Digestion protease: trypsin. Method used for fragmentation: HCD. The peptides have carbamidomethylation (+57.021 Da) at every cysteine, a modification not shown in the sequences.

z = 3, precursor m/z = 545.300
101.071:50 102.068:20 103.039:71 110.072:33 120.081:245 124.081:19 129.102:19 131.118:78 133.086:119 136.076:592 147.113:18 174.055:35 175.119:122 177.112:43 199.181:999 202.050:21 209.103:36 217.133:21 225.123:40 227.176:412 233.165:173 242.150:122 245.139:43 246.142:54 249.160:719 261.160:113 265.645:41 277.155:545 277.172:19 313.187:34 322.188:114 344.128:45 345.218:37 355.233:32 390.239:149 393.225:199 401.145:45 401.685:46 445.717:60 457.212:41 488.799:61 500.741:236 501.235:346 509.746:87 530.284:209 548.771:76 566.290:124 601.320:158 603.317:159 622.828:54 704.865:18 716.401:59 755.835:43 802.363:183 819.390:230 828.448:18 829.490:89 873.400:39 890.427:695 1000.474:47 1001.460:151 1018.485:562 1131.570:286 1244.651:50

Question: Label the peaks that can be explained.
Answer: 175.12: y1, 322.19: y2, 393.23: y3, 530.28: y4, 265.65: y4(2+), 601.32: y5, 819.39: y6, 890.43: y7, 445.72: y7(2+), 1018.49: y8, 509.75: y8(2+), 1131.57: y9, 566.29: y9(2+), 1244.65: y10, 622.83: y10(2+), 227.18: b2, 390.24: b3, 802.36: y6-17, 401.69: y6-17(2+), 873.40: y7-17, 1001.46: y8-17, 501.24: y8-17(2+), 199.18: a2, 209.10: internal AH, 242.15: internal IQ, 249.16: internal LY-28, 277.16: internal LY, 313.19: internal IQA, 355.23: internal LIQ, 101.07: imm Q, 110.07: imm H, 120.08: imm F, 136.08: imm Y

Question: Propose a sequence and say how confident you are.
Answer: {"ILYLIQAW(+31.99)AHAFR": "90%"}

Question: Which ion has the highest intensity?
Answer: At m/z 199.181 the ion is a2, which denotes the first 2 residues (IL), charge 1+, minus CO.

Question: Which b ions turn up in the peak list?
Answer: b2 and b3.